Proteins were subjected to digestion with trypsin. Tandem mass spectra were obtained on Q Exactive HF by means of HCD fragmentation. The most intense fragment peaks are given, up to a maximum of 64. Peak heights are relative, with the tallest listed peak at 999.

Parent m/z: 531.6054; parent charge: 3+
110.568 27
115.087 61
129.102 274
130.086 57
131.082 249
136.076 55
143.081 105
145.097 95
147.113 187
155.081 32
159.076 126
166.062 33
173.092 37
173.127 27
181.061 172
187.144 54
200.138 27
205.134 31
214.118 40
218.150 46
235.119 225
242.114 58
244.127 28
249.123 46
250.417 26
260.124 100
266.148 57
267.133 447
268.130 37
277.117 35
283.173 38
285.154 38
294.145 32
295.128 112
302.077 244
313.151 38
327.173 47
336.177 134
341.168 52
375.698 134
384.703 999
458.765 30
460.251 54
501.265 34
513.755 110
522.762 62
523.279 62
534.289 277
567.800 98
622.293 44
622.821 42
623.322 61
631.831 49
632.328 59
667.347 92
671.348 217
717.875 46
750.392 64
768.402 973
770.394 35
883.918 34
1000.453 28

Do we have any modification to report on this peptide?
Yes. To report: oxidation on M7.

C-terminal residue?
That is lysine (K).

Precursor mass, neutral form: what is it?
Taking the proton mass 1.00728 off the m/z and then multiplying by 3 gives 1591.794 Da.

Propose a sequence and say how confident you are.
SATAQAM[+15.9949]SQLKGQQK, 99%

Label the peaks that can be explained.
147.11 y1, 460.25 y4, 458.77 y8++, 567.80 y10++, 631.83 y11++, 667.35 y12++, 717.88 y13++, 159.08 b2, 260.12 b3, 129.10 y1-H2O, 130.09 y1-NH3, 523.28 y9-H2O++, 622.82 y11-H2O++, 623.32 y11-NH3++, 242.11 b3-H2O, 313.15 b4-H2O, 131.08 a2, 632.33 y11++ M+1

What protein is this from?
Large ribosomal subunit protein bL9 (rplI, A0A3Q8C879, Liquorilactobacillus hordei), residues 37 to 51.

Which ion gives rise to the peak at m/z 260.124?
Ion b3 is the peak at m/z 260.124: the first 3 residues (SAT), charge 1+.

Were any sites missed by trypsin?
1 found, after K11.

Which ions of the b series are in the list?
b2 and b3.